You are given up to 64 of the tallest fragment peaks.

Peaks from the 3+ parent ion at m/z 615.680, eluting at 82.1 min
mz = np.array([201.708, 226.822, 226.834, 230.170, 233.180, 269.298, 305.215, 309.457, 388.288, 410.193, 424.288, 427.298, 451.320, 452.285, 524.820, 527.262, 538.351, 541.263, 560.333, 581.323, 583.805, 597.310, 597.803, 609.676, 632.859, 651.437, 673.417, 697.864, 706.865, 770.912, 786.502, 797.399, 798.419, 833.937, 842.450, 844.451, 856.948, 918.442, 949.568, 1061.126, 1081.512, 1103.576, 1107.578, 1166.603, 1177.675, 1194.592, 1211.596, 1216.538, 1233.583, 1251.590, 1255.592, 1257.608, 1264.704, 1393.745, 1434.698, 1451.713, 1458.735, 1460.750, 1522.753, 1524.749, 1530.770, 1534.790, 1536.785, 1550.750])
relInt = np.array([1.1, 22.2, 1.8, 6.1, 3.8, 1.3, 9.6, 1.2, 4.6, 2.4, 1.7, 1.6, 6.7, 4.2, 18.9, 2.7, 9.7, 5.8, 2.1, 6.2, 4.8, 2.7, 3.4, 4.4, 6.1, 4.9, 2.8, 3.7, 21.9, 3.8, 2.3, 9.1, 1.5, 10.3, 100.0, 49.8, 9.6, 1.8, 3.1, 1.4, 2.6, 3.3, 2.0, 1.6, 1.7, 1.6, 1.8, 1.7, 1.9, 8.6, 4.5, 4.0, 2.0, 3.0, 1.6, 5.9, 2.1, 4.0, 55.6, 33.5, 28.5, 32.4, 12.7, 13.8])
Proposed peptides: unknown

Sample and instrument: The protease here was trypsin. The instrument was Orbitrap Fusion Lumos.